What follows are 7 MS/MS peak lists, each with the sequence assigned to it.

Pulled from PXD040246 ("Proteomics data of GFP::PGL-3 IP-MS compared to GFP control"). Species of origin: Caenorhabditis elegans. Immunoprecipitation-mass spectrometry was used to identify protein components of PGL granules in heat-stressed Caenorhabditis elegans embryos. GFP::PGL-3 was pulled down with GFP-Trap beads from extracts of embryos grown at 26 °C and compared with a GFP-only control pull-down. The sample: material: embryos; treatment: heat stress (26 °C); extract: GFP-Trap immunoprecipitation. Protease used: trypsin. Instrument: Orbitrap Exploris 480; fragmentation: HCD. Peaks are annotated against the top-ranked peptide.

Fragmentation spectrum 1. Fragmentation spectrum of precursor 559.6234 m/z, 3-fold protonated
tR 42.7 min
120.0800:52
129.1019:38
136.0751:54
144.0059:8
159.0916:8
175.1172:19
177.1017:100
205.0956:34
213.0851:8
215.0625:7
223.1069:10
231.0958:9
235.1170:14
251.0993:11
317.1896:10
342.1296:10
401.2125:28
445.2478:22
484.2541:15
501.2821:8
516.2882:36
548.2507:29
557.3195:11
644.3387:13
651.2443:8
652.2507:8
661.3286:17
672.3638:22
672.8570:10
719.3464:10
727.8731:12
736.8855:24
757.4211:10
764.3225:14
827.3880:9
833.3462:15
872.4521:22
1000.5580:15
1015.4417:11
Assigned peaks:
- immonium F, 120.08
- y1, 175.12
- a2, 177.10
- b2, 205.10
- internal-ET-H2O, 213.09
- internal-ET, 231.10
- y3, 317.19
- y4, 445.25
- y5, 516.29
- y10²⁺, 557.32
- y6, 644.34
- y12²⁺, 672.36
- y13-H2O²⁺, 727.87
- y13²⁺, 736.89
- y7, 757.42
- y8, 872.45
- y9, 1000.56
Interpretation: GFETELKDLQAQAAR - confident

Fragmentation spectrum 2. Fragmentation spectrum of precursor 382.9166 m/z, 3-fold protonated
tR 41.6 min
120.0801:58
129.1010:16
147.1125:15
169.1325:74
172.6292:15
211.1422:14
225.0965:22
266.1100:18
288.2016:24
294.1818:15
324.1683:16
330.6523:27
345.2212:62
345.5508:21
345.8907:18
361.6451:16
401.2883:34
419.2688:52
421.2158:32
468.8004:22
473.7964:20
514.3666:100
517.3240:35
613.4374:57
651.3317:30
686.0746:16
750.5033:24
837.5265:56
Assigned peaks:
- b2, 211.14
- internal-SH, 225.10
- y2, 288.20
- y9³⁺, 345.22
- y3, 401.29
- y7²⁺, 419.27
- internal-PVSH, 421.22
- y8²⁺, 468.80
- y4, 514.37
- y9²⁺, 517.32
- y5, 613.44
- y6, 750.50
- y7, 837.53
Interpretation: LPVSHVLLLR - confident

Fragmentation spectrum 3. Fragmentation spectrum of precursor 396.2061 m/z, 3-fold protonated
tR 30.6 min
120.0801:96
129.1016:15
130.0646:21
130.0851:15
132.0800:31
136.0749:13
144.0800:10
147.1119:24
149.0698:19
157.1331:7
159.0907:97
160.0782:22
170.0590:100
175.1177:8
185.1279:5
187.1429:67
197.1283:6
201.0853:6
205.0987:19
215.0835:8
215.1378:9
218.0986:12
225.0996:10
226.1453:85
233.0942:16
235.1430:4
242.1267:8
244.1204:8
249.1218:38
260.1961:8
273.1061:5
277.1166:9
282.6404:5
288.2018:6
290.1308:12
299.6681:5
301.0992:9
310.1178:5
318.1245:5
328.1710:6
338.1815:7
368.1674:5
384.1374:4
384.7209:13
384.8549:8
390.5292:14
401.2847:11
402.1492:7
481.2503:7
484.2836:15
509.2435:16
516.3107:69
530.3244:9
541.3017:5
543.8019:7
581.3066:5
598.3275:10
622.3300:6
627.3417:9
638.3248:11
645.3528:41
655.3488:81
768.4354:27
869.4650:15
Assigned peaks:
- y1-H2O, 129.10
- y1-NH3, 130.09
- y1, 147.11
- immonium W, 159.09
- y2, 260.20
- a2, 290.13
- y5²⁺, 299.67
- b2, 318.12
- internal-SHI, 338.18
- y7²⁺, 384.72
- prec-NH3³⁺, 390.53
- y4, 484.28
- y5-NH3, 581.31
- y5, 598.33
- y6-NH3, 638.32
- y6, 655.35
- y7, 768.44
Interpretation: WMTLGNSHIK - confident

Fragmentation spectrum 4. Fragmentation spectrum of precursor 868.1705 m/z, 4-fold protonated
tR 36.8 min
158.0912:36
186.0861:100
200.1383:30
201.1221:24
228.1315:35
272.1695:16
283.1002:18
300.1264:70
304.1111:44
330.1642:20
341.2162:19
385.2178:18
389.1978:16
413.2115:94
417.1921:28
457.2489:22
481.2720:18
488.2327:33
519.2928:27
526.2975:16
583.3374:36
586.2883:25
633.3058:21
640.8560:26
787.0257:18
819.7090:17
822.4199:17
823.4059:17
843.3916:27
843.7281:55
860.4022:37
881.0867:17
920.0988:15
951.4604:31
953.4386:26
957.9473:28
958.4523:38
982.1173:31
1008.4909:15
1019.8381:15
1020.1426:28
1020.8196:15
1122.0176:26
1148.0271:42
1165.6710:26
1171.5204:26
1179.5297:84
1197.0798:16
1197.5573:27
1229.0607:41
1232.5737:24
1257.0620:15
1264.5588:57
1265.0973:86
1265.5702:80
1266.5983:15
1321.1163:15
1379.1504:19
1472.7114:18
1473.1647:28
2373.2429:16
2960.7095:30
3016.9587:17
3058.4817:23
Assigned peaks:
- a2, 158.09
- b2, 186.09
- internal-NL-CO, 200.14
- internal-IS, 201.12
- internal-NL, 228.13
- y5²⁺, 272.17
- b3-NH3, 283.10
- b3, 300.13
- internal-STD, 304.11
- internal-TDI, 330.16
- internal-NLI, 341.22
- y7-NH3²⁺, 385.22
- b4, 413.21
- y10²⁺, 519.29
- b5, 526.30
- y11²⁺, 583.34
- y12²⁺, 640.86
- y22³⁺, 819.71
- y23³⁺, 843.39
- y23³⁺ isotope, 843.73
- y24³⁺, 881.09
- y17²⁺, 957.95
- y17²⁺ isotope, 958.45
- y27³⁺, 982.12
- y20²⁺, 1122.02
- y11, 1165.67
- y21²⁺, 1179.53
- y22²⁺, 1229.06
- b23-NH3²⁺, 1257.06
- b23²⁺, 1265.57
- y24²⁺, 1321.12
Interpretation: NANLISTDIAVDNDVNM(+15.99)EEDDKPGPSRPATVR - fairly confident

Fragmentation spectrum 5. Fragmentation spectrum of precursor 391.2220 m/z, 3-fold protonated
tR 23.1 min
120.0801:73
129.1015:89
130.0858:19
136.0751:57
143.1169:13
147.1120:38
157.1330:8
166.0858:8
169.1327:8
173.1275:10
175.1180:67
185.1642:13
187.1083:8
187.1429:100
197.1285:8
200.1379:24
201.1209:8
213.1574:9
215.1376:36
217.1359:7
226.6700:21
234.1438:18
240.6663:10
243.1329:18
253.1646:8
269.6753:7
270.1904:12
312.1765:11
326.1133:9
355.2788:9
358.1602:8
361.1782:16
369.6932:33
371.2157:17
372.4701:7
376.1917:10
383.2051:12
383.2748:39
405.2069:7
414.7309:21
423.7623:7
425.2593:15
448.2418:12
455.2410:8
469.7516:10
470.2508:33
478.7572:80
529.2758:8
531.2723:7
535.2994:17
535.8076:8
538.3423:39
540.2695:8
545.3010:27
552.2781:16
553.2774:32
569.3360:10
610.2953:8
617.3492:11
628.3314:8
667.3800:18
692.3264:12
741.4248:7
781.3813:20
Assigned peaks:
- y1-H2O, 129.10
- y1-NH3, 130.09
- y1, 147.11
- y2, 234.14
- b4²⁺, 240.67
- b2-NH3, 253.16
- b2, 270.19
- a3, 355.28
- b3, 383.27
- y4, 448.24
- b8²⁺, 469.75
- y5-CH4SO, 531.27
- y6-CH4SO, 628.33
- y6, 692.33
Interpretation: IRLPPM(+15.99)DVSK - fairly confident

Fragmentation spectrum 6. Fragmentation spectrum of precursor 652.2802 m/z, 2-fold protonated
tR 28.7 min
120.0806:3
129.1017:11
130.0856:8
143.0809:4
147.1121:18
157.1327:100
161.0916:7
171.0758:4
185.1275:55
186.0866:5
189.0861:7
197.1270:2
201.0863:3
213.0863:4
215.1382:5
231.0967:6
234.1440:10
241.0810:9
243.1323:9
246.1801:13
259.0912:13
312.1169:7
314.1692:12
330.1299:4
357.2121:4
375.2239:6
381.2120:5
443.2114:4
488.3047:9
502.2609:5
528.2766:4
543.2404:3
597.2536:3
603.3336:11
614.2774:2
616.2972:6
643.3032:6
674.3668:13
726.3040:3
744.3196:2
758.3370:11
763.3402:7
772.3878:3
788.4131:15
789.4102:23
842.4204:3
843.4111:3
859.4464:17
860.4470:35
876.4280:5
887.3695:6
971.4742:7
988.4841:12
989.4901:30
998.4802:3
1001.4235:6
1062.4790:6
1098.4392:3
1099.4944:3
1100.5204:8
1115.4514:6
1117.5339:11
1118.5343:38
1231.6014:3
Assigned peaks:
- immonium F, 120.08
- y1-H2O, 129.10
- y1-NH3, 130.09
- y1, 147.11
- a2, 161.09
- b2-H2O, 171.08
- b2, 189.09
- y2, 234.14
- y3, 381.21
- y4, 528.28
- y5, 643.30
- y6, 758.34
- y7, 887.37
- y8, 1001.42
- y9-NH3, 1098.44
- y9, 1115.45
Interpretation: STNNEDDFFSK - fairly confident

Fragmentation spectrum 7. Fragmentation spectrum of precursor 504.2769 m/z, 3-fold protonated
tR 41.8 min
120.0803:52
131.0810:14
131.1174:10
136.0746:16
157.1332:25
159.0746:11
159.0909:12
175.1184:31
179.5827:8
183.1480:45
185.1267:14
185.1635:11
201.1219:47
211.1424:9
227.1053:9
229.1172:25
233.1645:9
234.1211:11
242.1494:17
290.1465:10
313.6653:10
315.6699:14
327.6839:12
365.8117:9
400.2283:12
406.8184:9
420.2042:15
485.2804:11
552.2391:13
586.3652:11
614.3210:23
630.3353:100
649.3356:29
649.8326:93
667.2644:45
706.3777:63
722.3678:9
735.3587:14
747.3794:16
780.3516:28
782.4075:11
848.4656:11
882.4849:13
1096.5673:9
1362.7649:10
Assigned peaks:
- y1, 175.12
- b2, 242.15
- y5²⁺, 315.67
- y3, 420.20
- y5, 630.34
- b7, 782.41
Interpretation: LQINGQQVPLMNR - fairly confident